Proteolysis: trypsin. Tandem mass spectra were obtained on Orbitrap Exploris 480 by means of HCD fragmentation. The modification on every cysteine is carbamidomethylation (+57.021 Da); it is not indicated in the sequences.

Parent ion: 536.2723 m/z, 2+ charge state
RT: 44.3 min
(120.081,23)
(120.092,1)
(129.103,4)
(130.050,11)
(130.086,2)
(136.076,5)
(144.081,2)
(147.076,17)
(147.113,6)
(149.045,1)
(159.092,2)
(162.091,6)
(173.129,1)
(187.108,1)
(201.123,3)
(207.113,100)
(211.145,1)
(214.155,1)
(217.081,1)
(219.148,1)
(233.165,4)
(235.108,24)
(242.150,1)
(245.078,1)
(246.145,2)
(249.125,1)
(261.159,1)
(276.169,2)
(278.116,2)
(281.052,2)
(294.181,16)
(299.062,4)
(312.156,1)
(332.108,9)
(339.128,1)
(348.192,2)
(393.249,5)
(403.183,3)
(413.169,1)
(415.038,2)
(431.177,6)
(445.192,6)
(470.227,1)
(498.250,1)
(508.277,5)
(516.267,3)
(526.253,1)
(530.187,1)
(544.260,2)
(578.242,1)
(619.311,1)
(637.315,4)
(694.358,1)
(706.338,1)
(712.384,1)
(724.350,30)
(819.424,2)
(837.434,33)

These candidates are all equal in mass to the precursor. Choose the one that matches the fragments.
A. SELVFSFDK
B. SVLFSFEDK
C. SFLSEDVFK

Answer: C
Looking at matched b and y ions, we get 2 for A, 2 for B and 9 for C.

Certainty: 99%
Peak annotations:
m/z 120.08: F immonium
m/z 129.10: y1-H2O
m/z 130.09: y1-NH3
m/z 147.11: y1
m/z 173.13: int LS-CO
m/z 201.12: int LS
m/z 207.11: a2
m/z 217.08: int SE
m/z 233.17: int FL-CO
m/z 235.11: b2
m/z 245.08: int ED
m/z 261.16: int FL
m/z 276.17: y2-H2O
m/z 294.18: y2
m/z 332.11: int SED
m/z 348.19: b3
m/z 393.25: y3
m/z 431.18: int SEDV
m/z 445.19: int LSED
m/z 508.28: y4
m/z 619.31: y5-H2O
m/z 637.32: y5
m/z 706.34: y6-H2O
m/z 724.35: y6
m/z 819.42: y7-H2O
m/z 837.43: y7